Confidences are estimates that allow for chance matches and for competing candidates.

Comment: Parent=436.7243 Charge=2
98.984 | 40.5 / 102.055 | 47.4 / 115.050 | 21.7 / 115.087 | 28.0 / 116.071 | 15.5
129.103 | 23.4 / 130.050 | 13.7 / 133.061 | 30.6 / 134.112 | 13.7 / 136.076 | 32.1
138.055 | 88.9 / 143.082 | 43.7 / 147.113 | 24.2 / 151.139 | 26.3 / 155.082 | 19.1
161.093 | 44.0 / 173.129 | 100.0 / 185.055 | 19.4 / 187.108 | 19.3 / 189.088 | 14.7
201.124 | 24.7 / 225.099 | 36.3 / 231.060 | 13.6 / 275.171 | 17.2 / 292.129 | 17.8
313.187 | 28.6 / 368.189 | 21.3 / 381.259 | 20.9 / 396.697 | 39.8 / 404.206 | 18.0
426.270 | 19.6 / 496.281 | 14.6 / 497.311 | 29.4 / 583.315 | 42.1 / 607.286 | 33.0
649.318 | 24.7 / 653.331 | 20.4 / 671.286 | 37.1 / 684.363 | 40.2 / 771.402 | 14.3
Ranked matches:
1) TSTSDLSR[Label:13C(6)] | 99%
Formula: C27[13C]6H59N11O16 | Theoretical neutral mass: 871.4343 Da | Error: -0.2 ppm | Cleavages seen: 5 of 7 | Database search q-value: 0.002 | Precursor neutral mass: 871.434 Da | Order not fixed by the main ion series: L6-R8
Fragment matches:
98.984 | 40.5 "?" / 102.055 | 47.4 "?" / 115.050 | 21.7 "?" / 115.087 | 28.0 "?" / 116.071 | 15.5 "?"
129.103 | 23.4 "?" / 130.050 | 13.7 "?" / 133.061 | 30.6 "?" / 134.112 | 13.7 "?" / 136.076 | 32.1 "?"
138.055 | 88.9 "?" / 143.082 | 43.7 "?" / 147.113 | 24.2 "?" / 151.139 | 26.3 "?" / 155.082 | 19.1 "?"
161.093 | 44.0 "a2" / 173.129 | 100.0 "?" / 185.055 | 19.4 "?" / 187.108 | 19.3 "?" / 189.088 | 14.7 "b2"
201.124 | 24.7 "?" / 225.099 | 36.3 "?" / 231.060 | 13.6 "?" / 275.171 | 17.2 "?" / 292.129 | 17.8 "?"
313.187 | 28.6 "?" / 368.189 | 21.3 "?" / 381.259 | 20.9 "y3" / 396.697 | 39.8 "?" / 404.206 | 18.0 "?"
426.270 | 19.6 "?" / 496.281 | 14.6 "y4" / 497.311 | 29.4 "?" / 583.315 | 42.1 "y5" / 607.286 | 33.0 "?"
649.318 | 24.7 "?" / 653.331 | 20.4 "?" / 671.286 | 37.1 "?" / 684.363 | 40.2 "y6" / 771.402 | 14.3 "y7"

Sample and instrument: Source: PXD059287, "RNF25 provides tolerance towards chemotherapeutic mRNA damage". Sample species: Homo sapiens. Recorded for this sample: strain: HAP1; material: cells; dose: 5 µM; time: 4 hours; extract: diGly (ubiquitin remnant) peptide enrichment. The digesting enzyme was trypsin. Instrument and fragmentation method: Q Exactive Plus, HCD.